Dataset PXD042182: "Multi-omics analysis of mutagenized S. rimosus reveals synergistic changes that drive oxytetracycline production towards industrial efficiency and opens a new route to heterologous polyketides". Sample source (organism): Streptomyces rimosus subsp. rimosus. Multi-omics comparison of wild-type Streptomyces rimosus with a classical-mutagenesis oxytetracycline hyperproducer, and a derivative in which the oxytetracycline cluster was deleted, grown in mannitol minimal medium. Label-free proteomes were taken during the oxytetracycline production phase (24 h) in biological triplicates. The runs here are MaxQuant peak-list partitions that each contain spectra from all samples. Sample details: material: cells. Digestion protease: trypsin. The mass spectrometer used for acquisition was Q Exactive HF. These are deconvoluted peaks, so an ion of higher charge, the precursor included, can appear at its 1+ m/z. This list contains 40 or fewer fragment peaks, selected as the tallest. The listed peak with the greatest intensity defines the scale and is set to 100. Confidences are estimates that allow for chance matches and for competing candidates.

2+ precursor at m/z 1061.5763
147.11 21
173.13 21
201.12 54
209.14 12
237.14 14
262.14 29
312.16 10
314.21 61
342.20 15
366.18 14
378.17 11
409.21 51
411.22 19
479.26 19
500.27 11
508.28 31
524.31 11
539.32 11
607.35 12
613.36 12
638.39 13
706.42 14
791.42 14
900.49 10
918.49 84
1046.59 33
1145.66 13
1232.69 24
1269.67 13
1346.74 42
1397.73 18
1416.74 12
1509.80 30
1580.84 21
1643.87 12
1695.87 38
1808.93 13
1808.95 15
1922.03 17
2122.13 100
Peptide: SLLLDAYNSVKPDVVVFDK, almost certain, 99%
Modified residues: none; Theoretical neutral mass: 2121.1358 Da; Mass error: +1.1 ppm; Bonds covered: 16 of 18; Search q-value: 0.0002; Organism: Streptomyces rimosus; Measured neutral mass: 2121.138 Da
Fragment annotation: 147.11 y1 +K, 262.14 y2 +D, 409.21 y3 +F, 508.28 y4 +V, 607.35 y5 +V, 706.42 y6 +V, 918.49 y8 +PD, 1046.59 y9 +K, 1145.66 y10 +V, 1232.69 y11 +S, 1346.74 y12 +N, 1509.80 y13 +Y, 1580.84 y14 +A, 1695.87 y15 +D, 1808.93 y16 +L, 1922.03 y17 +L, 201.12 b2 +SL, 314.21 b3 +L, 613.36 b6 +LDA, 1416.74 b13, 900.49 y8-H2O, 524.31 b5-H2O, 173.13 a2, 312.16 int. PDV, 342.20 int. LLD, 411.22 int. PDVV